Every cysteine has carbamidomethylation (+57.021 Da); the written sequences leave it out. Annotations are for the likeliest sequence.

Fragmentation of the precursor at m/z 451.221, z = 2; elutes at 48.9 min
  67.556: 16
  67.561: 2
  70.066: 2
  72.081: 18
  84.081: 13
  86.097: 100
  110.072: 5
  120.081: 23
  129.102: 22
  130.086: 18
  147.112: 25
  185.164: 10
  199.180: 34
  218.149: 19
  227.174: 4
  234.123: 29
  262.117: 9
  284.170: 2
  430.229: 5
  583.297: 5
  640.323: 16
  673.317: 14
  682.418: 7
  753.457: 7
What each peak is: a2 234.123, y1 147.112, imm. F 120.081, y1-H2O 129.102, y1-NH3 130.086, y6 640.323, imm. K-NH3 84.081, b2 262.117, y5 583.297, imm. H 110.072, y2 284.170, imm. P 70.066
Top hit: NFGPAMHK
Confidence: 0.99
Calculated monoisotopic mass: 900.4276 Da
Share of listed intensity explained: 42%
From protein: Electron transfer flavoprotein-ubiquinone oxidoreductase (PP_4203, Q88F95)
Residues: 398-405
Order taken from the database: N1-F2, P4-M6

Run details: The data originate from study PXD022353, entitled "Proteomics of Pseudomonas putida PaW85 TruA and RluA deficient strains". The analysed material came from Pseudomonas putida KT2440. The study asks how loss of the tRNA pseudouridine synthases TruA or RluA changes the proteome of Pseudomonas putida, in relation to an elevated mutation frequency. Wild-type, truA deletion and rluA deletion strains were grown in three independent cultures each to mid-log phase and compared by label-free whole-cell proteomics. Sample details: strain: PaW85 (KT2440 isogenic); material: whole cells; genotype: wild type; medium: M9 glucose + casamino acids; time: mid-log phase. Protein digestion was performed with trypsin. The measurements were made on LTQ Orbitrap XL.